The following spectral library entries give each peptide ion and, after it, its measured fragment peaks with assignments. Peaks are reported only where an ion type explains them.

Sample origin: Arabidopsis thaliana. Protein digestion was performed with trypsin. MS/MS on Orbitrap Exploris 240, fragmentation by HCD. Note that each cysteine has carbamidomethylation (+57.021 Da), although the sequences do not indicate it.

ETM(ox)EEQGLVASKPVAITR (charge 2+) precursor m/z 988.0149
175.120; 38% [y1]
276.169; 22% [y2]
360.124; 19% [b3-H2O]
378.132; 13% [b3]
460.290; 18% [y4]
489.166; 15% [b4-H2O]
507.174; 14% [b4]
618.216; 18% [b5-H2O]
656.412; 93% [y6]
821.311; 18% [b7]
871.541; 40% [y8]
942.576; 84% [y9]
943.574; 100% [y9 M+1]
956.015; 11% [p-CH4SO^2+]
979.504; 52% [p-NH3^2+]
1041.651; 51% [y10]
1154.724; 15% [y11]
1211.768; 44% [y12]
Confidence in the match: 0.99

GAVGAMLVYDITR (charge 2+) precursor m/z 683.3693
129.067; 16% [b2]
136.076; 100% [Imm-Y]
175.120; 44% [y1]
228.134; 24% [b3]
260.107; 13% [internal GAM]
328.199; 13% [a5]
356.196; 13% [b5]
389.256; 25% [y3]
504.278; 14% [y4]
667.346; 52% [y5]
766.415; 62% [y6]
879.502; 68% [y7]
1010.538; 55% [y8]
1081.575; 18% [y9]
1138.598; 61% [y10]
Confidence in the match: 0.99